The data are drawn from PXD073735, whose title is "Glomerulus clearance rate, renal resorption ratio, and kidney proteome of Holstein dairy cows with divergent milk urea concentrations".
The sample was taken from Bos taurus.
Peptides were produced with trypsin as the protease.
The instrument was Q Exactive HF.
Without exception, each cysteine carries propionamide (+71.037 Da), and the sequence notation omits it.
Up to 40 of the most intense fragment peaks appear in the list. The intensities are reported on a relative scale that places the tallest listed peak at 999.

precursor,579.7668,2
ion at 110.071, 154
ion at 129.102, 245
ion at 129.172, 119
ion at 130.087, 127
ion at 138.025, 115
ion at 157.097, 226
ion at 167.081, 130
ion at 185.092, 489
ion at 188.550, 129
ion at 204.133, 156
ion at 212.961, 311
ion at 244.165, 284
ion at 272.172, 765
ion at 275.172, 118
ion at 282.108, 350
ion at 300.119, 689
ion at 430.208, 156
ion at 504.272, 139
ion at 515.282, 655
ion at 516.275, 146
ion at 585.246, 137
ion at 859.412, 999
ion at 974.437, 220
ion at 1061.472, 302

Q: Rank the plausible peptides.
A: PSDPEETQAGK (almost certain, 99%)

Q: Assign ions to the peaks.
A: 129.102 y1-H2O, 130.087 y1-NH3, 157.097 a2, 167.081 b2-H2O, 185.092 b2, 204.133 y2, 275.172 y3, 282.108 b3-H2O, 300.119 b3, 430.208 y8^2, 504.272 y5, 585.246 PEETQ internal, 859.412 y8, 974.437 y9, 1061.472 y10

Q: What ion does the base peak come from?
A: The signal at m/z 859.412 corresponds to y8, namely the last 8 residues (PEETQAGK), charge 1+.

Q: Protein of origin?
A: NAD-dependent protein deacetylase sirtuin-2 (SIRT2, F6QK60), residues 73 to 83.

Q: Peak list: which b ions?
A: b2 and b3.

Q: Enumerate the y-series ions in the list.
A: y2, y3, y5, y8, y9 and y10.